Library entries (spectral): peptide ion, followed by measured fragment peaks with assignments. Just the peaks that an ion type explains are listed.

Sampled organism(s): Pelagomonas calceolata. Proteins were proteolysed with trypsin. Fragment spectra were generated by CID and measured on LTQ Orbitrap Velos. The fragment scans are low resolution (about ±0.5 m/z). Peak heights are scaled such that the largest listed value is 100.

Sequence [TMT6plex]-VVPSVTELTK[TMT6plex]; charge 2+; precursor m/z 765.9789
301.21   18.1 "a1"
329.24   49.5 "b1"
376.28   11.1 "y1"
400.28   9.4 "a2"
428.34   56.1 "b2"
429.30   8.8 "b2 13C"
477.34   14.4 "y2"
590.48   15.9 "y3"
602.04   5.8 "y9^2"
612.48   5.2 "b4"
711.63   7.9 "b5"
719.50   7.6 "y4"
820.61   15.9 "y5"
821.57   6.0 "y5 13C"
941.65   7.9 "b7"
1006.70   6.4 "y7"
1103.80   100.0 "y8"
1104.80   48.3 "y8 13C"
1202.80   22.0 "y9"
1203.83   10.6 "y9 13C"
Estimated probability: 99%

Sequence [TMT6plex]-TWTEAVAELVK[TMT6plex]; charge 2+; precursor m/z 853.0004
331.18   24.0 "b1"
376.25   80.1 "y1"
475.39   50.9 "y2"
588.46   60.2 "y3"
589.40   26.0 "y3 13C"
618.47   34.0 "b3"
717.57   44.8 "y4"
719.52   29.3 "a4"
747.43   84.4 "b4"
748.49   32.8 "b4 13C"
788.56   100.0 "y5"
789.61   48.6 "y5 13C"
818.49   85.6 "b5"
819.55   49.3 "b5 13C"
887.65   52.4 "y6"
917.63   76.1 "b6"
918.65   35.4 "b6 13C"
958.73   65.1 "y7"
959.75   30.5 "y7 13C"
988.60   42.6 "b7"
1087.82   36.7 "y8"
1117.69   47.7 "b8"
1118.64   38.0 "b8 13C"
1188.86   34.0 "y9"
1230.83   40.8 "b9"
1231.80   28.1 "b9 13C"
1329.80   27.8 "b10"
1330.83   24.2 "b10 13C"
1374.92   28.7 "y10"
Estimated probability: 99%

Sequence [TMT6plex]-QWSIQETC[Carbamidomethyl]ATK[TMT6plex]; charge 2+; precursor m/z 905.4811
330.20   26.3 "a1"
358.18   74.2 "b1"
376.28   44.5 "y1"
477.33   27.3 "y2"
516.36   26.9 "a2"
544.30   54.5 "b2"
548.56   30.2 "y3"
613.36   29.9 "b3-H2O"
631.38   100.0 "b3"
708.46   52.3 "y4"
716.58   20.8 "a4"
726.46   31.5 "b4-H2O"
744.43   61.8 "b4"
809.51   95.3 "y5"
810.52   34.4 "y5 13C"
938.59   68.9 "y6"
1001.61   63.3 "b6"
1002.58   22.6 "b6 13C"
1049.55   41.9 "y7-NH3"
1066.60   97.0 "y7"
1067.62   49.3 "y7 13C"
1102.73   22.8 "b7"
1179.67   45.1 "y8"
1266.72   88.8 "y9"
1267.68   29.2 "y9 13C"
1333.73   19.7 "b9"
1434.66   19.8 "b10"
1435.80   23.7 "y10-NH3"
1452.82   82.6 "y10"
1453.80   48.2 "y10 13C"
Estimated probability: 99%

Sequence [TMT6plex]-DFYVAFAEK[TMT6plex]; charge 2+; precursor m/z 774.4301
345.22   33.3 "b1"
376.26   44.8 "y1"
464.31   16.2 "a2"
492.31   30.8 "b2"
493.29   10.3 "b2 13C"
505.36   24.0 "y2"
576.38   37.4 "y3"
627.38   22.4 "a3"
655.39   100.0 "b3"
656.38   35.0 "b3 13C"
723.52   52.5 "y4"
724.48   16.9 "y4 13C"
726.49   22.5 "a4"
794.53   62.3 "y5"
795.60   23.6 "y5 13C"
825.54   39.7 "b5"
826.49   16.0 "b5 13C"
893.60   35.7 "y6"
894.64   17.1 "y6 13C"
972.60   23.8 "b6"
973.53   13.8 "b6 13C"
1043.68   16.8 "b7"
1056.71   16.4 "y7"
1057.71   11.8 "y7 13C"
1172.70   14.4 "b8"
1203.81   19.3 "y8"
1204.77   9.8 "y8 13C"
Estimated probability: 99%